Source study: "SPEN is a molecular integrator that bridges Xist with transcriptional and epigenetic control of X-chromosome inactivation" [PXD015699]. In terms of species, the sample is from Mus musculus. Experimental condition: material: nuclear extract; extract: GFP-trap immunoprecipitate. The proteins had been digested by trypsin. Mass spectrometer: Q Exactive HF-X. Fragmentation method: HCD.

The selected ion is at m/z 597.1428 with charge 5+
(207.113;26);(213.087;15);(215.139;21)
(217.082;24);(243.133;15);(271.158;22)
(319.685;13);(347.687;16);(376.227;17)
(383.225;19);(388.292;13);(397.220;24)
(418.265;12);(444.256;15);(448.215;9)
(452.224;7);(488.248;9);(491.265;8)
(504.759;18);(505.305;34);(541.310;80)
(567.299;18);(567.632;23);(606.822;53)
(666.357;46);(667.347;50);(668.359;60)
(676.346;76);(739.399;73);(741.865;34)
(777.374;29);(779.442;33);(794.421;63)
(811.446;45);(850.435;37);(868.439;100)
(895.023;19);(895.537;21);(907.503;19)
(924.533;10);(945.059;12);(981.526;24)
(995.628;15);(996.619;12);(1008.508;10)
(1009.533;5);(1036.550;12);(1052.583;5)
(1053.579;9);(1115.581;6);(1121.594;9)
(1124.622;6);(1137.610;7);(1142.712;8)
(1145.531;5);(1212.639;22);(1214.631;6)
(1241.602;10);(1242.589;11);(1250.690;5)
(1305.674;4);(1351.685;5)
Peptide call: TLSHNLLVSEVYNQLKFPVKPADLKK
Confidence in the match: 0.90
PTMs: none; Formula: C138H225N35O38; Theoretical neutral mass: 2980.6750 Da; Mass error: +0.9 ppm; Matched intensity: 10%; Backbone bonds with an ion: 6 of 25; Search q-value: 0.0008; Protein's organism: Mus musculus; Precursor neutral mass: 2980.678 Da; Order not shown by the fragments: T1-L2, S3-L6, V8-V11, Y12-F17, P18-D23, L24-K26
Matched peaks:
215.139 b(2)
388.292 y(3)
666.357 b(6)
779.442 b(7)
895.023 y(15)^2+
995.628 y(9)
Another precursor seems to contribute: QLYHLGVIEAYSGLTK (3+), giving y(4) 418.265, y(6) 668.359, y(7) 739.399, b(7) 811.446, y(8) 868.439, b(8) 924.533, y(9) 981.526, b(9) 1053.579, y(11) 1137.610